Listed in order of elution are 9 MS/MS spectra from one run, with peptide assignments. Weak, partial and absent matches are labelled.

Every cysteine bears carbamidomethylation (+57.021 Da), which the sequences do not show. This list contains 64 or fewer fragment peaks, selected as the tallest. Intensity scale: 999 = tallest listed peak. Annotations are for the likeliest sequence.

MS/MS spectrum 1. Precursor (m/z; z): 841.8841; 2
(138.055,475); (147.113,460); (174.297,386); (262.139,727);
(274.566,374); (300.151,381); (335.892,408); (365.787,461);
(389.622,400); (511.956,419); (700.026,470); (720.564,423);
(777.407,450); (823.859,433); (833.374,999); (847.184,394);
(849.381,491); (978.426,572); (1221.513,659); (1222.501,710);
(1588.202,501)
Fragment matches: y1 (147.113) | y2 (262.139) | b9 (849.381) | b10 (978.426) | b12 (1221.513) | parent-NH3++ (833.374)
Candidates, best first:
  RFGSGGESAEQDSLDK [very likely]

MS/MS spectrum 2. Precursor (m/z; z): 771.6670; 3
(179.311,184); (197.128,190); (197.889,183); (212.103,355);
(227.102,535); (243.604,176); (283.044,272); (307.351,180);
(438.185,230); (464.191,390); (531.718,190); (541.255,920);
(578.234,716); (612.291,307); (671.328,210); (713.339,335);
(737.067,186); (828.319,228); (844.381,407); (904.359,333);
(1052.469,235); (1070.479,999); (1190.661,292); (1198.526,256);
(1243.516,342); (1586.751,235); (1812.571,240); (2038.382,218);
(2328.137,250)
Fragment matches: y4 (541.255) | y5 (612.291) | y6 (713.339) | y7 (844.381) | y9 (1070.479) | y11 (1198.526) | b3 (464.191) | b4 (578.234) | b7 (904.359) | b11 (1243.516) | y9-H2O (1052.469) | internal NP (212.103) | internal PE (227.102)
Candidates, best first:
  YYHNPDNPNGAPEMTAPCHK [very likely]

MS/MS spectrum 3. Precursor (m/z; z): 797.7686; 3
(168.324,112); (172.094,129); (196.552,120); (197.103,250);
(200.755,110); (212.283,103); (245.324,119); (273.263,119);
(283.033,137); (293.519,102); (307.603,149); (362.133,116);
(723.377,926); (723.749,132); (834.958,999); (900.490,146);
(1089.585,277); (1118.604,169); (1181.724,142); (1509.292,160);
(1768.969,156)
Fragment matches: y8 (900.490) | y15++ (834.958) | y20++ (1089.585) | b7 (723.377) | b2-NH3 (197.103)
Candidates, best first:
  GRPPLSDPGVPVYRPATLNTQR [toss-up]

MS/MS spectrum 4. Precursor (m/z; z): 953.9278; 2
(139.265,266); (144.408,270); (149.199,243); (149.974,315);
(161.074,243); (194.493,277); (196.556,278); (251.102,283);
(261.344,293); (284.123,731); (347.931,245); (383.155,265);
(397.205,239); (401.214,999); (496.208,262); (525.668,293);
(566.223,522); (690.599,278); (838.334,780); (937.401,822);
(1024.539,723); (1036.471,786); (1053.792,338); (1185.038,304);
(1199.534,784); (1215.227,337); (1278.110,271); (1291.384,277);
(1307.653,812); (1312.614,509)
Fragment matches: y5 (566.223) | y8 (838.334) | y9 (937.401) | y10 (1036.471) | y11 (1199.534) | y12 (1312.614)
Candidates, best first:
  TDQSYLYVVSNAGCSDK [very likely]

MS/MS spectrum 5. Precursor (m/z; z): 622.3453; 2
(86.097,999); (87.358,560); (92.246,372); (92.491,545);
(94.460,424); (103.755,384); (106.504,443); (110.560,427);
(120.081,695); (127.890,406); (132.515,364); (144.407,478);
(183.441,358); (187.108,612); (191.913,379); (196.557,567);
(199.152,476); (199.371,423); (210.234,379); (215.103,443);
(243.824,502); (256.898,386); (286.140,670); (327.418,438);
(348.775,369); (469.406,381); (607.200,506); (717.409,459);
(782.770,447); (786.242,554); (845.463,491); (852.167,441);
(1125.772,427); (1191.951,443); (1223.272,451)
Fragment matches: y6 (717.409) | y7 (845.463) | b2 (215.103) | b3 (286.140) | a2 (187.108) | L/I immonium (86.097)
Candidates, best first:
  DVALQQGILMR [very likely]

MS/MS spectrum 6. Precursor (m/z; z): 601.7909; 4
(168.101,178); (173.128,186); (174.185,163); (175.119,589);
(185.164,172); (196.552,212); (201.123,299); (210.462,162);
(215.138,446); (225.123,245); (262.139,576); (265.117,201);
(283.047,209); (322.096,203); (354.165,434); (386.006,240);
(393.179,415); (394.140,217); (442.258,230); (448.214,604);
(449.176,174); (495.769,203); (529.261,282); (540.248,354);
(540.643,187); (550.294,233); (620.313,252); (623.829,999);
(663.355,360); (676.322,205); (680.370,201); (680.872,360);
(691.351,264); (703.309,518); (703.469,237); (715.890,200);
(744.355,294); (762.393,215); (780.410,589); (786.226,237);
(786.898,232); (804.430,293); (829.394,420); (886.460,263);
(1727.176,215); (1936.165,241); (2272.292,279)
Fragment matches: y2 (262.139) | y3 (393.179) | y4 (540.248) | y5 (703.309) | y13++ (829.394) | b5 (529.261) | b6 (676.322) | b13++ (744.355) | internal FMD (394.140)
Candidates, best first:
  KGEVDFAHFRGENLTYFMDK [very likely]

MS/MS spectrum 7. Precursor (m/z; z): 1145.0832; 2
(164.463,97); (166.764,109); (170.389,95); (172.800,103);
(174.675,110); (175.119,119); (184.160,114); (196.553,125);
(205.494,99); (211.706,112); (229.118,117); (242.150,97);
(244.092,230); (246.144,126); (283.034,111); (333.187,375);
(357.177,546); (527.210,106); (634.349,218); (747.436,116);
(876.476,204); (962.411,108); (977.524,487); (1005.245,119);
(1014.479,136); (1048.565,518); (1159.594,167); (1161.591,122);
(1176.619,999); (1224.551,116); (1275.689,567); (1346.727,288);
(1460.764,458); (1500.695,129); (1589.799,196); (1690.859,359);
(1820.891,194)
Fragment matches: y1 (175.119) | y3 (333.187) | y6 (634.349) | y7 (747.436) | y8 (876.476) | y9 (977.524) | y10 (1048.565) | y11 (1176.619) | y12 (1275.689) | y13 (1346.727) | y14 (1460.764) | y15 (1589.799) | y16 (1690.859) | b2 (229.118) | b3 (357.177) | b9 (1014.479) | y11-NH3 (1159.594) | internal QL (242.150) | internal DQ (244.092)
Candidates, best first:
  IDQLETENAVQATELTSLGTR [near certain]

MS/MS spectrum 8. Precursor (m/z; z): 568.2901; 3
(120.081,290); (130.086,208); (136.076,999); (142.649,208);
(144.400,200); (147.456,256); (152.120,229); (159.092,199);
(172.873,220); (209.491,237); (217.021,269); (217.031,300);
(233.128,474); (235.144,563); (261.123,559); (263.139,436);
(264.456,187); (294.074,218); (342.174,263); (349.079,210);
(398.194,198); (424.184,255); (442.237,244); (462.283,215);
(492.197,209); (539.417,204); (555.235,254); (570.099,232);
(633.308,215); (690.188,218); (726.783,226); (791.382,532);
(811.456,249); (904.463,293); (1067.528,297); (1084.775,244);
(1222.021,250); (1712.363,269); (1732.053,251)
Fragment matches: y5 (633.308) | y7 (791.382) | y8 (904.463) | y9 (1067.528) | b2 (263.139) | a2 (235.144) | internal PYY (424.184) | F immonium (120.081) | Y immonium (136.076)
Candidates, best first:
  VYIPYYIASHFSSR [very likely]

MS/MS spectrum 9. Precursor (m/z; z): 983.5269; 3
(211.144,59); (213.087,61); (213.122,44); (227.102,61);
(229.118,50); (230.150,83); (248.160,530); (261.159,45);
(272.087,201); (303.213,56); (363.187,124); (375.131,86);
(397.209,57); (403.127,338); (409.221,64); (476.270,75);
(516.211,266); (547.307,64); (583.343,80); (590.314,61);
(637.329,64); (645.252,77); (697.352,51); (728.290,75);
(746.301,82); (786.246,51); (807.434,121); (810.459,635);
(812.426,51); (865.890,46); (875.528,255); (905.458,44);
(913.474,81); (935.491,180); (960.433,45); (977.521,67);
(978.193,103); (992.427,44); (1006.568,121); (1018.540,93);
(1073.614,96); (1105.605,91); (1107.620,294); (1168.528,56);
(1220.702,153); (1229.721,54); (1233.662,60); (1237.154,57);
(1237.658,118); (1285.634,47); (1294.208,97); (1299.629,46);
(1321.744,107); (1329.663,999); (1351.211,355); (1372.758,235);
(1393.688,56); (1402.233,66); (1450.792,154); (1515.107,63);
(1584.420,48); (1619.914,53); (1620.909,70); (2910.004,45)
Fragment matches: y2 (248.160) | y3 (363.187) | y4 (476.270) | y5 (547.307) | y14 (1619.914) | y14++ (810.459) | b7 (812.426) | b8 (913.474) | b12 (1329.663) | b22++ (1237.154) | b24++ (1351.211) | y2-H2O (230.150) | parent-H2O+++ (977.521) | internal PL (211.144) | internal DP (213.087) | internal VE (229.118) | b22++ isotope (1237.658) | y14 isotope (1620.909)
Candidates, best first:
  NIREAVETITSDPLYYRPVAIALDTK [very likely]

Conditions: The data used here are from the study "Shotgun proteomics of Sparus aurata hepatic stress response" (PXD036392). Origin (species): Sparus aurata. Sample details: material: liver; trial: overcrowding; time: 54 days. The digesting enzyme was trypsin. Acquisition instrument: Q Exactive.